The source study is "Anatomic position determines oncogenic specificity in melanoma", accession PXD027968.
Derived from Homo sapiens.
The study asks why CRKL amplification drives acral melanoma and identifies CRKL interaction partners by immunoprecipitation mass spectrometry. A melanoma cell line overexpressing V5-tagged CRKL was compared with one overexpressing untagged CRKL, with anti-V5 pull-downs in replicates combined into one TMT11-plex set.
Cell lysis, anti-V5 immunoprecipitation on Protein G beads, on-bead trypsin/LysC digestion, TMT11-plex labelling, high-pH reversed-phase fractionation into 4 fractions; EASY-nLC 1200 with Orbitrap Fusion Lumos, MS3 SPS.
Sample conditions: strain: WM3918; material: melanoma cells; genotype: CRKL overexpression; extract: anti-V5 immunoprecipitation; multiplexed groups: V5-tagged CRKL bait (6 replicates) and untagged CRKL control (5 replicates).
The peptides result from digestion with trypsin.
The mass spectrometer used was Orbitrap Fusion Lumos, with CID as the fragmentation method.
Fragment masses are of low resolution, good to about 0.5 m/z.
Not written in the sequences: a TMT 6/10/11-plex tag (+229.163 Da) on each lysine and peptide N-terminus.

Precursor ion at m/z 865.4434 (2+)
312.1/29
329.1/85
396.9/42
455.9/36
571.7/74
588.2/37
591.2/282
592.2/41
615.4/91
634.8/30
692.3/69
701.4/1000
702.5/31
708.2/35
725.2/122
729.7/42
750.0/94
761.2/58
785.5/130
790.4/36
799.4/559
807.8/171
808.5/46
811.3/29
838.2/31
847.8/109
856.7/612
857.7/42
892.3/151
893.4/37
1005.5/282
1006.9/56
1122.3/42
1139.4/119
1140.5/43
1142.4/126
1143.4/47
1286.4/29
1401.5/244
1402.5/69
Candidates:
1. FVDGLMIHSGDPVN | 0.99
Molecular formula: C74[13C]4H121N18[15N]O23S; Explained intensity: 83%; Bonds covered: 10 of 13; Protein match: Small ribosomal subunit protein uS3 (RPS3, P23396); Residues: 152-165; Protein's organism: Homo sapiens; Measured neutral mass: 1728.872 Da; Stretches of unproven order: F1-D3, G4-L5
Fragment assignments: {"312.1": "y3-NH3", "329.1": "y3", "571.7": "b8(2+)", "588.2": "y6", "591.2": "b3", "592.2": "b3 13C", "615.4": "b9(2+)", "701.4": "b11(2+)", "708.2": "y7-NH3", "725.2": "y7", "750.0": "b12(2+)", "761.2": "b5", "799.4": "b13(2+)", "838.2": "y8", "856.7": "prec-H2O(2+)", "892.3": "b6", "893.4": "b6 13C", "1005.5": "b7", "1122.3": "y11-NH3", "1139.4": "y11", "1140.5": "y11 13C", "1142.4": "b8", "1143.4": "b8 13C", "1286.4": "b10", "1401.5": "b11", "1402.5": "b11 13C"}